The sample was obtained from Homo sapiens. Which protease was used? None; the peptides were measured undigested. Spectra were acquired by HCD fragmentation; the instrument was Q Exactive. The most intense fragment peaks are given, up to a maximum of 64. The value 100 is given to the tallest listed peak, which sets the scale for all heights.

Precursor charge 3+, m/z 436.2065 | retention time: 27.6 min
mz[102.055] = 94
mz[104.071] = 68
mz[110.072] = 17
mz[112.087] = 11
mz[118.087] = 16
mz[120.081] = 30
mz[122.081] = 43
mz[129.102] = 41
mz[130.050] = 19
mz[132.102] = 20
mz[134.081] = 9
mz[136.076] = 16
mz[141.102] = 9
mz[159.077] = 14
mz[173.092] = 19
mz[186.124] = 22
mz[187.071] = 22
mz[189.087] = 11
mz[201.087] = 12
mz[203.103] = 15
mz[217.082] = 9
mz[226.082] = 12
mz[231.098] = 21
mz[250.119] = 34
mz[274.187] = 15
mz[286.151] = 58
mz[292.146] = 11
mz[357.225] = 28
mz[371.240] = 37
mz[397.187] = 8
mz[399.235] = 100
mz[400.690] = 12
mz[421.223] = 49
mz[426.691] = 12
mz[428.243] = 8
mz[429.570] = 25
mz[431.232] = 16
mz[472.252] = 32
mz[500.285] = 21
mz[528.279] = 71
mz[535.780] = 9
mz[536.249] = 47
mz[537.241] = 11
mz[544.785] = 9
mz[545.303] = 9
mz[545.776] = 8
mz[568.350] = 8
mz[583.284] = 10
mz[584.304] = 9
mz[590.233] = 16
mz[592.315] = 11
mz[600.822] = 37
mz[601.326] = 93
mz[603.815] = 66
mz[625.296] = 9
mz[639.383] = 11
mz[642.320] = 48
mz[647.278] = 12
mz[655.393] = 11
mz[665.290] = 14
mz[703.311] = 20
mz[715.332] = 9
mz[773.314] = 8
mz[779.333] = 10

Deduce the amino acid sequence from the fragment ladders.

The precursor, m/z 436.2065 with charge state 3+, has neutral mass 1305.598 Da.

y ladder (C-terminus first), start = water + proton (19.018):
y1 118.087: +99.069 = V
y2 274.187: +156.100 = R
y3 421.223: +147.036 = M(+15.99)
y4 536.249: +115.026 = D
y5 665.290: +129.041 = E
y6 779.333: +114.043 = N
End of the y ladder to MH+: 527.27 = residues not identified by this step

b ladder (N-terminus first), start = proton (1.007):
b2 286.151: +285.144 = a mass that would fit E + R, or V + W
b3 399.235: +113.084 = L/I
b4 528.279: +129.044 = E
b5 642.320: +114.041 = N

These singly charged ions give only part of the sequence: <285.144>LENEDM(+15.99)RV. Mass does not tell L from I, so L stands for either.

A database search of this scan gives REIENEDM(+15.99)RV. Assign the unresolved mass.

285.144 = RE (calculated 285.144)
Total: 1305.598 Da calculated, 1305.598 Da from the precursor.

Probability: 99%
Peak assignments: 118.087 -> y1 +V, 274.187 -> y2 +R, 421.223 -> y3 +M(+15.99), 536.249 -> y4 +D, 665.290 -> y5 +E, 779.333 -> y6 +N, 286.151 -> b2 +RE, 399.235 -> b3 +I, 528.279 -> b4 +E, 642.320 -> b5 +N, 357.225 -> y3-CH4SO, 472.252 -> y4-CH4SO, 647.278 -> y5-H2O, 715.332 -> y6-CH4SO, 625.296 -> b5-NH3, 371.240 -> a3, 500.285 -> a4, 102.055 -> Imm-E, 112.087 -> Imm-R-NH3